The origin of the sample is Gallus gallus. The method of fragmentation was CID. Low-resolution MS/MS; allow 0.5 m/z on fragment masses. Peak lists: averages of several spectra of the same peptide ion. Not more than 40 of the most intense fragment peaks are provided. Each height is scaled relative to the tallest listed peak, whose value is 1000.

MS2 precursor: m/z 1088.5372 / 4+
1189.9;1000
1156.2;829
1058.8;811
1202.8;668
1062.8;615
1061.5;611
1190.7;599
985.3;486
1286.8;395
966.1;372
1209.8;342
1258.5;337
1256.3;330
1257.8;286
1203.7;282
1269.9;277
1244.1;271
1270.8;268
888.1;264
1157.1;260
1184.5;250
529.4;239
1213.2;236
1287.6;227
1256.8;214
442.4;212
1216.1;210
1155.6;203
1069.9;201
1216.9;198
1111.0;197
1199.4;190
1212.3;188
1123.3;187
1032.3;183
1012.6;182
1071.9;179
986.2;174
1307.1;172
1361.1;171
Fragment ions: 1202.8 y22++; 1058.8 b9
Interpretation: VIEPLFVFLYSYLSYITAEMFHLSGIM[Oxidation]AITACAM[Oxidation]TMNK
P(correct): 15%
Other candidates: VIEPLFVFLYSYLSYITAEMFHLSGIM[Oxidation]AITACAMTM[Oxidation]NK (15%); VIEPLFVFLYSYLSYITAEM[Oxidation]FHLSGIMAITACAM[Oxidation]TMNK (10%); VIEPLFVFLYSYLSYITAEM[Oxidation]FHLSGIMAITACAMTM[Oxidation]NK (10%); something else (50%)
The peaks do not settle the modification site.